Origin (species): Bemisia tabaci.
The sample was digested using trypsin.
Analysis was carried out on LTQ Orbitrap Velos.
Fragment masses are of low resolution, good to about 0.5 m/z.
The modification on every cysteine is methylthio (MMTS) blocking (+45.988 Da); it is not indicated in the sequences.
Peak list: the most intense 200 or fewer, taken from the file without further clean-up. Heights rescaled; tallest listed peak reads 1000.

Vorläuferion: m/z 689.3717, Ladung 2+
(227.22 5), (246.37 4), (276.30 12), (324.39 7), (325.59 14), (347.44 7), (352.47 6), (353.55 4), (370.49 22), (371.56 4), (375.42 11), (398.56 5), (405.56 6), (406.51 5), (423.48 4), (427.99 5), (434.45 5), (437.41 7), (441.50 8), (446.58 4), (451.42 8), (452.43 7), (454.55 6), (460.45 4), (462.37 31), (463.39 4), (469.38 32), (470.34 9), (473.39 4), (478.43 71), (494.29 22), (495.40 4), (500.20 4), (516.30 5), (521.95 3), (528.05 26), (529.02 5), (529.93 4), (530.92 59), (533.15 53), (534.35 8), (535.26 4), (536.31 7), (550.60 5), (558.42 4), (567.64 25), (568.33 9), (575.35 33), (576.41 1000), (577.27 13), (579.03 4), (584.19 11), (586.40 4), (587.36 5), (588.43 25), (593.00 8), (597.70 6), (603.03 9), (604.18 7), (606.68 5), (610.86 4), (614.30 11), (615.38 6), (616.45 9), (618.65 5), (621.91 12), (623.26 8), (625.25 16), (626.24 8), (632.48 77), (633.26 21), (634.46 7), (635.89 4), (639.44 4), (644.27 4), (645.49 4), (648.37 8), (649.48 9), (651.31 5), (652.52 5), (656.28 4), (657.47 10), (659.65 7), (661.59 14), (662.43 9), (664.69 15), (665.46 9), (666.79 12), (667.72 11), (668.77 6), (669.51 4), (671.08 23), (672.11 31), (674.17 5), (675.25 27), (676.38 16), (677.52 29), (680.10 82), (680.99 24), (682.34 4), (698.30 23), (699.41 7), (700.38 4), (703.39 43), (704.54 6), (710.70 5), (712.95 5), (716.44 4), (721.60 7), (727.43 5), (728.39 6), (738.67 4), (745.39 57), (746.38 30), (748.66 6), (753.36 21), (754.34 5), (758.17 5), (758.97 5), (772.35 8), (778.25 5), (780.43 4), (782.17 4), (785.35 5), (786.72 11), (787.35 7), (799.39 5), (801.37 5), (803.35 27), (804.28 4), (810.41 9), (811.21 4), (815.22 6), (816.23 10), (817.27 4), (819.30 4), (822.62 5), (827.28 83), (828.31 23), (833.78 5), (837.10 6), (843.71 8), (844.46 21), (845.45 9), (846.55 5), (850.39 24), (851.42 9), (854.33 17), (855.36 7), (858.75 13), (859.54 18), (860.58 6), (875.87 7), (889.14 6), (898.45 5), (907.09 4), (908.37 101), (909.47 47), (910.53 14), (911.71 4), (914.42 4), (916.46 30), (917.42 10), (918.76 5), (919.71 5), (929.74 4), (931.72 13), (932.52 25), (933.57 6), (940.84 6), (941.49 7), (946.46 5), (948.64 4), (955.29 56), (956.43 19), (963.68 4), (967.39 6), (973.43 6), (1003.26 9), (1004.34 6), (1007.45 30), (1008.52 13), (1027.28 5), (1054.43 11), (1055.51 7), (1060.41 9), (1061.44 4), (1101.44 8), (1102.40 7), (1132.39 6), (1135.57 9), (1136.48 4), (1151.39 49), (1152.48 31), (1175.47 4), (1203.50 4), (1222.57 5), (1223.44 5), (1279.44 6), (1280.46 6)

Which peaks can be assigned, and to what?
576.41: y9(2+)
827.28: y6
955.29: y7
533.15: b5-H2O
1151.39: y9
1152.48: y9 isotope
698.30: y5
828.31: y6 isotope
956.43: y7 isotope
699.41: y5 isotope

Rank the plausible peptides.
LLPVKENFLCR
Certainty: 99%

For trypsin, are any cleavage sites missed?
Total missed: 1 (after K5).

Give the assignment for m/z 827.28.
The signal at m/z 827.28 is annotated y6: the last 6 residues (ENFLCR), charge 1+.

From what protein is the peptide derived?
EF-hand domain-containing protein (BEMITA_LOCUS4677, A0A9P0F188), residues 209 to 219.